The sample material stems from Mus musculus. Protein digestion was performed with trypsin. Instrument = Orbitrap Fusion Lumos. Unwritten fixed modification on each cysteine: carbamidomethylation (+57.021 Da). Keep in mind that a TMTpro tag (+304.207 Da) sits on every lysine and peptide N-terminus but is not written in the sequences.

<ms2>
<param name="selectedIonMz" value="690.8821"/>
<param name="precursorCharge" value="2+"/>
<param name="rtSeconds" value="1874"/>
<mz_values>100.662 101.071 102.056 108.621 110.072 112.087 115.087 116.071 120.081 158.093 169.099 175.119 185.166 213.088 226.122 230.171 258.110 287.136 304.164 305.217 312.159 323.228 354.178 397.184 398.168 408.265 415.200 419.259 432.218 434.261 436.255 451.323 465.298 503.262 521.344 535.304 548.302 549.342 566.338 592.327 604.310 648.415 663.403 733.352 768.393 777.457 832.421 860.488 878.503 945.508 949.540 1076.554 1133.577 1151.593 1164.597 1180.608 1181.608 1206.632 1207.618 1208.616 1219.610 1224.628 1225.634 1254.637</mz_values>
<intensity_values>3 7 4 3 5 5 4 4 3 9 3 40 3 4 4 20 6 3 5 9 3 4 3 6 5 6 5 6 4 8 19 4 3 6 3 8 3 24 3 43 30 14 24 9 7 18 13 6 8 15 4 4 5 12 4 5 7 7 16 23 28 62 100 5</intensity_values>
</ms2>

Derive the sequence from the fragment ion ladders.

Neutral mass 1379.750 Da (precursor m/z 690.8821, 2+).

y series read C-terminus first; origin at water plus a proton (19.018):
y1 175.119: +156.101 = R
y2 304.164: +129.045 = E
y3 432.218: +128.054 = Q
y4 503.262: +71.044 = A
y5 604.310: +101.048 = T
y6 733.352: +129.042 = E
y7 832.421: +99.069 = V
y8 945.508: +113.087 = L/I
From the last y ion up to MH+: 435.25 = M with the terminal +304.21

b series | from N-terminus | start H+ (1.007):
b1 436.255: +435.248 = M with the terminal +304.21
b2 549.342: +113.087 = L/I
b3 648.415: +99.073 = V
b4 777.457: +129.042 = E
b5 878.503: +101.046 = T
b6 949.540: +71.037 = A
b8 1206.632: +257.092 = a gap that could be C(+57.02) + P, or E + Q
Remaining mass between the last b ion and MH+ - H2O: 156.11 = R

The match is MLVETAQER (calculated mass 1379.740 Da). Telling L from I takes more than these masses.

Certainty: near certain
Assignments: imm Q (101.07), imm E (102.06), imm R-NH3 (112.09), y(1)-NH3 (158.09), y(1) (175.12), y(2)-NH3 (287.14), y(2) (304.16), cleaved tag (305.22), a(1) (408.27), y(3)-NH3 (415.20), y(3) (432.22), b(1) (436.26), y(4) (503.26), a(2) (521.34), b(2) (549.34), y(5) (604.31), b(3) (648.42), y(6) (733.35), b(4) (777.46), y(7) (832.42), b(5)-H2O (860.49), b(5) (878.50), y(8) (945.51), b(6) (949.54), b(8) (1206.63)